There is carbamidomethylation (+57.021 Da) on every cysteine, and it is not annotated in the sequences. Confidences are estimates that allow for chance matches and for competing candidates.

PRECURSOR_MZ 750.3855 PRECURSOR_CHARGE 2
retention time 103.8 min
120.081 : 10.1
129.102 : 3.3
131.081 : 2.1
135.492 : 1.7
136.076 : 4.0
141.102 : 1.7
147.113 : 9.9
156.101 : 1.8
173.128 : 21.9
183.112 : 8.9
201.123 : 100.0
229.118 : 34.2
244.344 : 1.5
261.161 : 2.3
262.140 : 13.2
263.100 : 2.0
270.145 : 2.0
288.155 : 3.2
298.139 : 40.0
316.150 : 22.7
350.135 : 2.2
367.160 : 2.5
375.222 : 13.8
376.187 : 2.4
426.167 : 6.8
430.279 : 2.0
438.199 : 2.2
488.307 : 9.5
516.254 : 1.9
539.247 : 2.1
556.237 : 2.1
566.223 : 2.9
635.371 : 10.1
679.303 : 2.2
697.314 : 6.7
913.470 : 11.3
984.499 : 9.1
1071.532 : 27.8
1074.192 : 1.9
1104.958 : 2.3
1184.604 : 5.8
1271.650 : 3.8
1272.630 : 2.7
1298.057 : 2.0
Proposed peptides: {"DLSLSAYDFLIDK": "99%"}
PTMs: none
Chemical formula: C69H106N14O23
Precursor mass error: +0.6 ppm
Matched intensity: 83%
Residues the ladder does not order: D1-L2, Y7-D8
Assigned peaks: 120.08 is F immonium, 129.10 is y1-H2O, 136.08 is Y immonium, 147.11 is y1, 201.12 is a2, 229.12 is b2, 261.16 is FL internal, 262.14 is y2, 263.10 is DF internal, 288.16 is a3, 298.14 is b3-H2O, 316.15 is b3, 350.14 is AYD internal, 375.22 is y3, 376.19 is DFL internal, 426.17 is YDF internal, 488.31 is y4, 539.25 is YDFL internal, 635.37 is y5, 913.47 is y7, 984.50 is y8, 1071.53 is y9, 1184.60 is y10, 1271.65 is y11

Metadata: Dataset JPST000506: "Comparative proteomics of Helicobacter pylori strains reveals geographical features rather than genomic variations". Experimental condition: organism: Helicobacter pylori. The protein sample was treated with trypsin for digestion.